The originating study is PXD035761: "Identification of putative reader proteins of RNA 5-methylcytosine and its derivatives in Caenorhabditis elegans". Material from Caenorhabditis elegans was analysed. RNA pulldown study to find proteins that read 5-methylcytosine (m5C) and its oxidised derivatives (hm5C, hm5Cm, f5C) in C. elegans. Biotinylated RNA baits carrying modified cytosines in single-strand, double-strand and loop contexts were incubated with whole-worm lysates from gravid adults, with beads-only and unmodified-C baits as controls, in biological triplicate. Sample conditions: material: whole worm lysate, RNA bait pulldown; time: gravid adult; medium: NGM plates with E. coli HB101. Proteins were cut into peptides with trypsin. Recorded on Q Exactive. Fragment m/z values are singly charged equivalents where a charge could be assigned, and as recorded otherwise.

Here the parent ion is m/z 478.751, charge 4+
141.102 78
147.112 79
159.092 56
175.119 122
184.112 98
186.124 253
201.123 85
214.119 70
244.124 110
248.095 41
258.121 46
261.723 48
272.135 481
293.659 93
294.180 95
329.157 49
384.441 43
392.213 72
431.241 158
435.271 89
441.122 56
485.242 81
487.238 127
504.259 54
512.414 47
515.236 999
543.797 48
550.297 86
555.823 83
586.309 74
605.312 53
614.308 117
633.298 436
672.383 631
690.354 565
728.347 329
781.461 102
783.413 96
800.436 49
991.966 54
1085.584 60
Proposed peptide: RN[Deamidated]GWVNVGDLQGAIHFK (prob. 99%)
PTMs: deamidation on N2
Intensity explained: 61%
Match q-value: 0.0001
Protein match: Serine/threonine-protein kinase mig-15 (mig-15, Q23356)
Protein positions: 868-884
Species: Caenorhabditis elegans
Precursor neutral mass: 1910.975 Da
Order not fixed by the main ion series: R1-N2, G8-L10, G12-I14
Peaks accounted for:
ion	m/z
y1	147.112
imm W	159.092
int VN-CO	186.124
int VN	214.119
b4++	258.121
b2	272.135
y2	294.180
b3	329.157
y7-NH3++	392.213
y3	431.241
a4	487.238
b4	515.236
a5	586.309
b5	614.308
y6	672.383
b6	728.347
y7-NH3	783.413
y7	800.436
y10	1085.584